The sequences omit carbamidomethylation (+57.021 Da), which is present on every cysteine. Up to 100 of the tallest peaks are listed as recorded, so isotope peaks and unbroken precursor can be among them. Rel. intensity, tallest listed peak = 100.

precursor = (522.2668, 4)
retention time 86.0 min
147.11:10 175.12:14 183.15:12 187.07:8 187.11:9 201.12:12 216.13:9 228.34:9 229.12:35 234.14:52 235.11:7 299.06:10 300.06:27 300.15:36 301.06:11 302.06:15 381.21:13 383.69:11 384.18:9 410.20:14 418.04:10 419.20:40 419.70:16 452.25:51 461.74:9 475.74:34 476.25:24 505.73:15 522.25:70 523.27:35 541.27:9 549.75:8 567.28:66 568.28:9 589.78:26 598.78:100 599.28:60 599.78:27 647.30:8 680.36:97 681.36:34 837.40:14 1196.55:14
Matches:
1) VSHAFHSALMDPILDAFSK [firm]
Formula: C95H144N24O27S; Error: +1.3 ppm; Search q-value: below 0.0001; Protein: Polyketide synthase (MXAN_4292, Q1D4F6); Precursor neutral mass: 2085.038 Da
Peak annotations:
147.11	y1 +K
234.14	y2 +S
381.21	y3 +F
452.25	y4 +A
567.28	y5 +D
680.36	y6 +L
187.11	b2 +VS
383.69	b7++
837.40	b8 +A
419.20	b8++
475.74	b9++ +L
541.27	b10++ +M
1196.55	b11 +D
598.78	b11++
647.30	b12++ +P
216.13	y2-H2O
410.20	b8-H2O++
589.78	b11-H2O++
187.07	internal DA
201.12	internal LD-CO
229.12	internal LD
235.11	internal FS
300.15	internal LDA
384.18	b7++ iso1
419.70	b8++ iso1
476.25	b9++ iso1
568.28	y5 iso1
599.28	b11++ iso1
599.78	b11++ iso2
681.36	y6 iso1

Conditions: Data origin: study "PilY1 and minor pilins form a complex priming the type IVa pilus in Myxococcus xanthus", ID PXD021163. Taxonomy: Myxococcus xanthus DK 1622. The study asks how PilY1 and four minor pilins contribute to type IVa pilus extension in Myxococcus xanthus. Label-free proteomics was used on whole-cell extracts of cells grown on CTT agar and on pull-downs of tagged PilY1.3 or PilW3 against tagged GFP controls, to find interaction partners within the pilus machine. The sample: strain: DK1622 derivative. Proteins were digested with trypsin. Analysis was carried out on Q Exactive.